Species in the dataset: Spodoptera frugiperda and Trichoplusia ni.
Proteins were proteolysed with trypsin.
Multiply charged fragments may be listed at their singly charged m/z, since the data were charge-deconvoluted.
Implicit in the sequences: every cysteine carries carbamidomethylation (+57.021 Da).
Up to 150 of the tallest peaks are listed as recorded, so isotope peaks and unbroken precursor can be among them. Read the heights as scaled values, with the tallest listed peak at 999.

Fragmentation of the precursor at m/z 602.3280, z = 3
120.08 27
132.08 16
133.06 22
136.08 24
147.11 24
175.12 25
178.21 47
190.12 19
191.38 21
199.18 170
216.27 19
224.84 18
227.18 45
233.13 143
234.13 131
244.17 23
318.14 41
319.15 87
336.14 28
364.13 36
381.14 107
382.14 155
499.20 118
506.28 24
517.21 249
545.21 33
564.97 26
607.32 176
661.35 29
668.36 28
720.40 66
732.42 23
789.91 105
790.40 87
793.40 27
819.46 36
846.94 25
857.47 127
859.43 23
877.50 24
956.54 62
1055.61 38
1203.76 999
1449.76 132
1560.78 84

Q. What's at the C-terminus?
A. Arginine, i.e. R.

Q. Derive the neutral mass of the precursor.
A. 1803.962 Da, i.e. (m/z − 1.00728) × 3.

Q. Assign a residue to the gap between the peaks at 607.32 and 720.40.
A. Between the peaks lies a gap of 113.08, matching leucine or isoleucine (L/I), for which the residue mass is 113.08.

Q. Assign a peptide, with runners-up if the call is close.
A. LLEAGHEVVHITSFPR (secure)

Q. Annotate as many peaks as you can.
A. 607.32 y5, 199.18 a2, 1449.76 y13, 857.47 y7, 789.91 y14++, 790.40 y14++ iso1, 1560.78 y14-H2O, 720.40 y6, 956.54 y8, 227.18 b2, 1055.61 y9, 661.35 y11++, 120.08 imm(F), 175.12 y1, 506.28 y4

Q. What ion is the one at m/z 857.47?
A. At m/z 857.47 the ion is y7, which denotes the last 7 residues (HITSFPR), charge 1+.

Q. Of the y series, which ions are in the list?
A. y1, y4, y5, y6, y7, y8, y9, y11, y13 and y14.

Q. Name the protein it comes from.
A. UDP-glucuronosyltransferase (LOC113499657, A0A7E5W5P7, Trichoplusia ni), residues 45 to 60.